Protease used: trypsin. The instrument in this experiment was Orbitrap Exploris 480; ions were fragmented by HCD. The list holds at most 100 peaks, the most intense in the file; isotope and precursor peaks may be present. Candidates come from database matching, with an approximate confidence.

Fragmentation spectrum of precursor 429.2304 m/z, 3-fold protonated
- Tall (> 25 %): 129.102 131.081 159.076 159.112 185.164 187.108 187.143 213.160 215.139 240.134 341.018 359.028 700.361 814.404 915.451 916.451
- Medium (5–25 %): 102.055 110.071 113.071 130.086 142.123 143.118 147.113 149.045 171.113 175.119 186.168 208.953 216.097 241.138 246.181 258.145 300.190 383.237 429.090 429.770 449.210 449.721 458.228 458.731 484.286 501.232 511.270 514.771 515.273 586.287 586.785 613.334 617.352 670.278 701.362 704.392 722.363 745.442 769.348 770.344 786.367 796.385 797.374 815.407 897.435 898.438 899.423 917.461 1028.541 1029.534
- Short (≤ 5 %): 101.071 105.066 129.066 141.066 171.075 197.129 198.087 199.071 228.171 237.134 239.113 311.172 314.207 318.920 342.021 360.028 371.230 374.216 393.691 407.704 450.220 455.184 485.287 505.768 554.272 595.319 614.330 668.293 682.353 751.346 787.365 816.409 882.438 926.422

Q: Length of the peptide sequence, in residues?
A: 12 residues.

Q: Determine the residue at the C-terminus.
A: Lysine, K.

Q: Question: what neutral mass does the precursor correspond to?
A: Multiplying (m/z − 1.00728) by 3 gives a neutral mass of 1284.669 Da.

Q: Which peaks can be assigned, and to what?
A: {"147.11": "y(1) +K", "246.18": "y(2) +V", "383.24": "y(3) +H", "484.29": "y(4) +T", "613.33": "y(5) +E", "700.36": "y(6) +S", "814.40": "y(7) +N", "407.70": "y(7)++", "915.45": "y(8) +T", "458.23": "y(8)++", "1028.54": "y(9) +I", "514.77": "y(9)++", "159.08": "b(2) +AS", "258.15": "b(3) +V", "371.23": "b(4) +I", "129.10": "y(1)-H2O", "130.09": "y(1)-NH3", "228.17": "y(2)-H2O", "595.32": "y(5)-H2O", "682.35": "y(6)-H2O", "796.39": "y(7)-H2O", "797.37": "y(7)-NH3", "897.44": "y(8)-H2O", "449.72": "y(8)-NH3++", "505.77": "y(9)-H2O++", "141.07": "b(2)-H2O", "240.13": "b(3)-H2O", "131.08": "a(2)", "159.11": "int SV-CO", "185.16": "int VI-CO", "187.11": "int SV", "187.14": "int IT-CO", "197.13": "int IT-H2O", "198.09": "int TN-H2O", "213.16": "int VI", "215.14": "int IT", "216.10": "int TN", "237.13": "int HV", "239.11": "int TH", "300.19": "int SVI", "314.21": "int VIT", "102.06": "imm E", "110.07": "imm H", "186.17": "int VI-CO M+1", "241.14": "b(3)-H2O M+1", "450.22": "y(8)-NH3++ M+1", "458.73": "y(8)++ M+1", "485.29": "y(4) M+1", "515.27": "y(9)++ M+1", "701.36": "y(6) M+1", "815.41": "y(7) M+1", "816.41": "y(7) M+2", "916.45": "y(8) M+1", "917.46": "y(8) M+2"}

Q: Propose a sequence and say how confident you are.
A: ASVITNSETHVK, 99%

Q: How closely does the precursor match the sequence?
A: Taking 429.2297 as the calculated m/z, the error equals +1.5 ppm.